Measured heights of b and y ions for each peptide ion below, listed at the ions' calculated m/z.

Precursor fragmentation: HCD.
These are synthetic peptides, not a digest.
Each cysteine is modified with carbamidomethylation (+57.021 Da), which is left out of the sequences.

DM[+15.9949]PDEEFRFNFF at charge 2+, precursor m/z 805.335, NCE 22
166.086 / 2 y1
263.070 / 55 b2
313.155 / 15 y2
360.122 / 1 b3
427.198 / 3 y3
475.149 / 2 b4
574.266 / 3 y4
604.192 / 4 b5
649.261 / 15 b10²⁺
674.304 / 100 y10²⁺
722.796 / 38 b11²⁺
730.367 / 7 y5
733.234 / 4 b6
747.822 / 3 y11²⁺
877.436 / 7 y6
880.303 / 3 b7
1006.478 / 5 y7
1036.404 / 5 b8
1135.521 / 3 y8
1183.472 / 3 b9
1250.548 / 1 y9
1297.515 / 5 b10
1347.600 / 24 y10

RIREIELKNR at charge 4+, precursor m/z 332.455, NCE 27
175.119 / 9 y1
209.132 / 3 y3²⁺
213.650 / 1 b3²⁺
265.674 / 24 y4²⁺
270.192 / 1 b2
278.172 / 17 b4²⁺
289.162 / 48 y2
334.714 / 18 b5²⁺
390.903 / 2 y9³⁺
399.235 / 100 b6²⁺
417.257 / 32 y3
455.777 / 12 b7²⁺
519.825 / 4 b8²⁺
530.341 / 4 y4
659.383 / 2 y5
797.463 / 2 b6

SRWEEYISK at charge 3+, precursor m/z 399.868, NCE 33
147.113 / 73 y1
234.145 / 100 y2
244.140 / 28 b2
280.135 / 3 b4²⁺
347.229 / 28 y3
430.220 / 18 b3
510.292 / 12 y4
559.262 / 34 b4
639.335 / 4 y5
688.305 / 29 b5
851.368 / 4 b6

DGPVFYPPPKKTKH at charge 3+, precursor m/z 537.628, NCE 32
156.077 / 42 y1
173.056 / 3 b2
270.108 / 11 b3
369.177 / 4 b4
369.735 / 4 y6²⁺
385.219 / 1 y3
418.261 / 18 y7²⁺
466.787 / 100 y8²⁺
513.314 / 1 y4
516.245 / 2 b5
548.319 / 20 y9²⁺
621.853 / 27 y10²⁺
641.409 / 1 y5
671.388 / 11 y11²⁺
679.309 / 1 b6
719.914 / 3 y12²⁺
738.462 / 7 y6
835.515 / 16 y7
932.568 / 18 y8
1095.631 / 1 y9
1242.699 / 1 y10

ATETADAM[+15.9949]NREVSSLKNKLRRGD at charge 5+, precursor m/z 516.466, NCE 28
134.045 / 21 y1
173.092 / 44 b2
191.066 / 3 y2
302.135 / 3 b3
425.249 / 2 y11³⁺
429.749 / 2 y7²⁺
458.272 / 4 y12³⁺
539.235 / 7 b10²⁺
550.338 / 5 y9²⁺
553.320 / 4 y14³⁺
591.334 / 17 y15³⁺
637.370 / 24 y11²⁺
640.346 / 23 y16³⁺
654.990 / 4 b18³⁺
664.025 / 47 y17³⁺
702.367 / 100 y18³⁺
726.047 / 65 y19³⁺
759.729 / 29 y20³⁺

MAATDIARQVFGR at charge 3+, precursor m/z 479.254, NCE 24
175.119 / 1 y1
203.085 / 15 b2
232.140 / 1 y2
274.122 / 4 b3
375.170 / 1 b4
379.209 / 1 y3
381.722 / 1 y6²⁺
417.241 / 2 y7²⁺
473.783 / 7 y8²⁺
478.277 / 1 y4
531.296 / 8 y9²⁺
581.820 / 21 y10²⁺
606.336 / 1 y5
617.339 / 100 y11²⁺
652.857 / 79 y12²⁺

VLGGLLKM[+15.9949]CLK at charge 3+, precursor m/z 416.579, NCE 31
147.113 / 22 y1
213.160 / 16 b2
260.197 / 3 y2
348.183 / 5 y5²⁺
404.725 / 13 y6²⁺
420.228 / 7 y3
461.267 / 7 y7²⁺
489.777 / 14 y8²⁺
518.288 / 100 y9²⁺
567.263 / 16 y4
574.830 / 69 y10²⁺
695.358 / 29 y5
808.442 / 18 y6
1035.569 / 4 y9

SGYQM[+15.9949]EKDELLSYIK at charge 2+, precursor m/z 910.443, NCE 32
145.061 / 4 b2
147.113 / 96 y1
260.197 / 100 y2
308.124 / 35 b3
423.260 / 52 y3
436.183 / 36 b4
510.292 / 84 y4
542.716 / 19 b9²⁺
583.218 / 14 b5
599.258 / 20 b10²⁺
623.376 / 32 y5
655.800 / 11 b11²⁺
692.855 / 10 y11²⁺
699.316 / 12 b12²⁺
712.261 / 12 b6
736.460 / 19 y6
756.884 / 13 y12²⁺
838.416 / 14 y13²⁺
840.356 / 6 b7
865.503 / 19 y7
866.927 / 11 y14²⁺
955.383 / 11 b8
980.530 / 34 y8
1084.425 / 27 b9
1108.625 / 33 y9
1197.509 / 27 b10
1237.667 / 30 y10
1310.593 / 12 b11
1384.703 / 13 y11
1397.625 / 16 b12
1560.689 / 10 b13

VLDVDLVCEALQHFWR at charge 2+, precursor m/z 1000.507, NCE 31
175.119 / 27 y1
213.160 / 10 b2
328.187 / 65 b3
361.198 / 11 y2
508.267 / 18 y3
542.282 / 37 b5
645.326 / 40 y4
655.366 / 27 b6
729.869 / 7 y11²⁺
773.384 / 25 y5
836.917 / 18 y13²⁺
957.505 / 23 y7
1086.548 / 30 y8
1246.579 / 100 y9
1345.647 / 44 y10
1458.731 / 10 y11
1573.758 / 10 y12

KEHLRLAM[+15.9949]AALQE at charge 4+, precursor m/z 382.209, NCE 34
148.060 / 54 y1
198.106 / 1 b3²⁺
258.145 / 3 b2
283.508 / 5 b7³⁺
332.520 / 41 b8³⁺
356.199 / 2 b9³⁺
389.240 / 1 b6²⁺
395.204 / 2 b3
424.759 / 29 b7²⁺
498.276 / 76 b8²⁺
508.288 / 1 b4
533.795 / 100 b9²⁺
569.313 / 36 b10²⁺
625.856 / 2 b11²⁺
664.389 / 2 b5
777.473 / 1 b6
848.510 / 2 b7
995.545 / 1 b8
1066.583 / 1 b9
1137.620 / 1 b10

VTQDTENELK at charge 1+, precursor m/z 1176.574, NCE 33
147.113 / 7 y1
201.123 / 7 b2
260.197 / 27 y2
329.182 / 11 b3
389.239 / 21 y3
444.209 / 33 b4
503.282 / 100 y4
545.257 / 29 b5
632.325 / 59 y5
674.299 / 30 b6
733.373 / 95 y6
788.342 / 24 b7
848.400 / 46 y7
917.385 / 96 b8
976.458 / 21 y8
1030.469 / 9 b9
1077.506 / 31 y9

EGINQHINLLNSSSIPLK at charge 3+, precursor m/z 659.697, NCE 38
147.113 / 28 y1
187.071 / 3 b2
260.197 / 13 y2
300.155 / 2 b3
357.250 / 100 y3
414.198 / 2 b4
453.725 / 5 b8²⁺
470.334 / 4 y4
510.267 / 2 b9²⁺
557.366 / 3 y5
644.398 / 4 y6
679.316 / 8 b6
731.430 / 8 y7
792.400 / 4 b7
845.473 / 15 y8
906.443 / 15 b8
958.557 / 2 y9
1019.527 / 8 b9
1185.684 / 4 y11

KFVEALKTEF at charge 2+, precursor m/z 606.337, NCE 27
166.086 / 19 y1
276.171 / 37 b2
295.129 / 10 y2
375.239 / 35 b3
396.177 / 15 y3
459.276 / 10 b8²⁺
504.282 / 17 b4
523.798 / 75 b9²⁺
524.271 / 50 y4
575.319 / 20 b5
637.356 / 26 y5
688.403 / 65 b6
708.393 / 39 y6
816.498 / 44 b7
837.435 / 58 y7
917.545 / 23 b8
936.504 / 100 y8
1046.588 / 10 b9
1083.572 / 78 y9